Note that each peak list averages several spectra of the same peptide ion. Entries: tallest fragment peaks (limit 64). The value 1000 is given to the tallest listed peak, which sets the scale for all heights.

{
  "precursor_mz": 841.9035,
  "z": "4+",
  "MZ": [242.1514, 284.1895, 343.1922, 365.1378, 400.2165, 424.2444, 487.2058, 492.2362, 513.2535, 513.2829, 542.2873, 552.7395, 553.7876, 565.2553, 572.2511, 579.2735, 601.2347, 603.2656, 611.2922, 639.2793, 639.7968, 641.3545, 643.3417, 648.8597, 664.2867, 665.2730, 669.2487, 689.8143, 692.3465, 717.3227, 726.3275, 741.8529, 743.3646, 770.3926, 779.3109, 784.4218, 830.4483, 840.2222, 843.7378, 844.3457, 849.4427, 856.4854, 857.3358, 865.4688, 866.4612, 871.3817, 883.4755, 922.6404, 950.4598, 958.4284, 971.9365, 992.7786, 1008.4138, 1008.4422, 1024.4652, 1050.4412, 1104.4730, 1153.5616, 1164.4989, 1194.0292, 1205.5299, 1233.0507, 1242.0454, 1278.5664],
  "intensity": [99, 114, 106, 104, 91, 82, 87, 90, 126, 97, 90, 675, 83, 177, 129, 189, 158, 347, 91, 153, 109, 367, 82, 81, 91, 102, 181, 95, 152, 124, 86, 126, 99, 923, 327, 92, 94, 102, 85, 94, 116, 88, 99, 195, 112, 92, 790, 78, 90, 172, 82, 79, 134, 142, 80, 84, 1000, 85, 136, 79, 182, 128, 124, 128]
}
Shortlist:
1. AVLSAAQELPGDC[Carbamidomethyl]GLSLSYNITPDIDC[Carbamidomethyl]DKIE [0.90]
Calculated monoisotopic mass: 3363.5850 Da
Intensity explained: 52%
Bond coverage: 9 of 30
Peak assignments: b_3 284.1895, internal LSAA 343.1922, internal SYN 365.1378, b_5-H2O 424.2444, internal YNIT 492.2362, y_9²⁺ 552.7395, y_10²⁺ 603.2656, b_7 641.3545, y_5 664.2867, b_8 770.3926, y_6 779.3109, b_9-H2O 865.4688, b_9-NH3 866.4612, b_9 883.4755, y_9 1104.4730, y_20²⁺ 1164.4989, y_10 1205.5299

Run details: The material is from Zea mays. Fragmentation was done with CID.